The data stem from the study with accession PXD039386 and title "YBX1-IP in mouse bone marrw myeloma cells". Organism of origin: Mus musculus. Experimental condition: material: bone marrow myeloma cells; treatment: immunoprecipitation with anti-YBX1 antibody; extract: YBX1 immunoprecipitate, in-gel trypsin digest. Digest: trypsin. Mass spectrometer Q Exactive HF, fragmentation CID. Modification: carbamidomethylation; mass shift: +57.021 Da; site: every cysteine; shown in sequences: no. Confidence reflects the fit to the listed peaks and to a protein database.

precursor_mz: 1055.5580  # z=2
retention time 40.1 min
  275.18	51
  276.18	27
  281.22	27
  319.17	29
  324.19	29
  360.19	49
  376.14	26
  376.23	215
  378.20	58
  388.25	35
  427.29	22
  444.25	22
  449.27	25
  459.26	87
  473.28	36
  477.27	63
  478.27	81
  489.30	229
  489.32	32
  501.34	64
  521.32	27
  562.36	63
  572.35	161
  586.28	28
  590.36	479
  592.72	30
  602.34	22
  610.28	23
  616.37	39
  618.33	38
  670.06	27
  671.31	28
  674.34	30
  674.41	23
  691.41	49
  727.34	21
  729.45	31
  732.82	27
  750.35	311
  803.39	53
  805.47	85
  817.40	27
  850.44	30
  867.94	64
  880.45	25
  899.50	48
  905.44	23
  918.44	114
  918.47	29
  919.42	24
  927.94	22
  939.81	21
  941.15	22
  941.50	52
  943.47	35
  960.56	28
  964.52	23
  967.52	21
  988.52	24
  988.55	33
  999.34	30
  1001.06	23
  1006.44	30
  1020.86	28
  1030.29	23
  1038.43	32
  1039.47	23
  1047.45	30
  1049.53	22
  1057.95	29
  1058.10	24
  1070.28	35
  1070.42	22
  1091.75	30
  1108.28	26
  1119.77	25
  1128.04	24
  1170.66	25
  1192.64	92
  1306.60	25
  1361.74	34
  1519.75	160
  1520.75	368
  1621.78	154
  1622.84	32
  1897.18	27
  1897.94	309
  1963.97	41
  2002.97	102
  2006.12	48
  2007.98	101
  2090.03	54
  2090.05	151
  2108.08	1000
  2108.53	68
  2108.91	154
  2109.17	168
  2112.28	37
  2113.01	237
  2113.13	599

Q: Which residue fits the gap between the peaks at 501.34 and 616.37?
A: Between the peaks lies a gap of 115.03, matching aspartate (D), for which the residue mass is 115.03.

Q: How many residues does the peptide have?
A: Its length is 18 residues.

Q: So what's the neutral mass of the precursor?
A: 2109.101 Da; that is (m/z − 1.00728) times 2.

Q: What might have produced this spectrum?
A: VIYITPEFCSGNLDLLQK
Reliability: confident, 99%

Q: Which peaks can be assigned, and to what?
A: 590.36 = b5, 1520.75 = y13, 1897.94 = y16, 489.30 = b4, 376.23 = b3, 572.35 = b5-H2O, 1621.78 = y14, 867.94 = y15(2+), 501.34 = y4, 562.36 = a5, 275.18 = y2, 1963.97 = b17, 616.37 = y5, 388.25 = y3, 729.45 = y6

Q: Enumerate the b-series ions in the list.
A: b3, b4, b5 and b17.

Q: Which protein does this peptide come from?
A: DNA 3'-5' helicase (Wrn, Q3TMV6), residues 602 to 619.

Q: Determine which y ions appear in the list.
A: y2, y3, y4, y5, y6, y13, y14, y15 and y16.